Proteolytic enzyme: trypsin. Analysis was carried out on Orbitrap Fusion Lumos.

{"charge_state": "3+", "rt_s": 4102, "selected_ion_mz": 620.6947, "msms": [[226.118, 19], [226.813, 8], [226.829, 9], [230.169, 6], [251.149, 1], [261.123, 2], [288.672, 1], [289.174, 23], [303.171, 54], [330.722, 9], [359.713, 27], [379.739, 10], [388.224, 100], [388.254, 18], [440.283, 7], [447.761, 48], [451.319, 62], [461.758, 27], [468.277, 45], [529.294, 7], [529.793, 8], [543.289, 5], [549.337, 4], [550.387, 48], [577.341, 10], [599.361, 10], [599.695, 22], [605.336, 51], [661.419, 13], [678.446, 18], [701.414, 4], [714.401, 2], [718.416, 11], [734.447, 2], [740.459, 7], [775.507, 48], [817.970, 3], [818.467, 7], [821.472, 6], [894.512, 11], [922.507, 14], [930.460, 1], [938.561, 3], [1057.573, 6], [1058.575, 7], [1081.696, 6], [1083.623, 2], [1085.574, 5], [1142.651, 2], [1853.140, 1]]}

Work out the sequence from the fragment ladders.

Neutral precursor mass: 1859.062 Da, from m/z 620.6947 at charge 3+.

The y series is read from the C-terminus and starts from water plus a proton (19.018):
y1 451.319: +432.301 = K(+304.21)
y2 550.387: +99.068 = V
y3 678.446: +128.059 = Q
y5 938.561: +260.115 = a gap, perhaps L/I + M(+15.99), or P + Y
y7 1142.651: +204.090 = a gap, perhaps F + G
What remains between the final y ion and the whole peptide (MH+)? 717.42 = a gap, not read here

b series (read from the N-terminus; start 1.007, a proton):
b1 468.277: +467.270 = Y with the terminal +304.21
b2 605.336: +137.059 = H
b3 718.416: +113.080 = L/I
b5 922.507: +204.091 = a gap, perhaps F + G
b6 1085.574: +163.067 = Y

The complement of y 678.446 lies 97.06 from b 1085.574: P

Partial sequence: (tmtpro)-YHL[204.091]YPQVK(tmtpro). Read L as L or I.

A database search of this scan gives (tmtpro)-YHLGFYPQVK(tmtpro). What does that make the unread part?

GF accounts for the 204.091 gap (calc. 204.090).
The peptide's calculated mass is 1859.059 Da.

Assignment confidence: very strong
Assigned peaks: 226.118 [int PQ]; 251.149 [int HL]; 261.123 [int YP]; 303.171 [b2²⁺]; 359.713 [b3²⁺]; 379.739 [y4-NH3²⁺]; 388.224 [b4²⁺]; 388.254 [y4²⁺]; 440.283 [a1]; 451.319 [y1]; 461.758 [b5²⁺]; 468.277 [b1]; 543.289 [b6²⁺]; 550.387 [y2]; 577.341 [a2]; 605.336 [b2]; 661.419 [y3-NH3]; 678.446 [y3]; 718.416 [b3]; 894.512 [a5]; 922.507 [b5]; 938.561 [y5]; 1057.573 [a6]; 1058.575 [a6 M+1]; 1085.574 [b6]; 1142.651 [y7]